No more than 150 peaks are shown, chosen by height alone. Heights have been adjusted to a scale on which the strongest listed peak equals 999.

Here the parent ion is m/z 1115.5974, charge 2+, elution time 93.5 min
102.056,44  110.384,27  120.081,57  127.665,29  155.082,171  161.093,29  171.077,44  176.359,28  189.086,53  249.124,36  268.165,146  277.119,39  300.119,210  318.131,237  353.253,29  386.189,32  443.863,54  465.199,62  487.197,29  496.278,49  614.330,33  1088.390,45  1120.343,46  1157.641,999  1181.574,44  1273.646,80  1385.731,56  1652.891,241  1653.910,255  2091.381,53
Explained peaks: 102.056: immonium E, 120.081: immonium F, 155.082: int PG, 161.093: a2, 171.077: b2-18, 189.086: b2, 249.124: int EF-28, 268.165: int IPG, 277.119: int EF, 300.119: b3-18, 318.131: b3, 465.199: b4, 496.278: int PGLID, 614.330: y4, 1157.641: y9, 1385.731: y11, 1652.891: y14
Candidates, best first:
1. TSEFIPGLIDPFSLVYLYR: very likely, 90%
Modifications: none
Molecular formula: C108H160N22O29
Calculated mass: 2229.1722 Da
Precursor error: +3.6 ppm
Explained intensity: 77%
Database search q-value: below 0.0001
Protein: shikimate dehydrogenase (NADP(+)) (FUT82_02890, A0A0B7H2V4)
Measured neutral mass: 2229.180 Da
Order not shown by the fragments: T1-S2, P6-L8, I9-D10, P11-V15, Y16-R19

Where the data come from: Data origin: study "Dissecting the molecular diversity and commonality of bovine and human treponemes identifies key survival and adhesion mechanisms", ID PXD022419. Sample details: material: cell pellet. Proteolytic enzyme: trypsin. Which instrument? Q Exactive.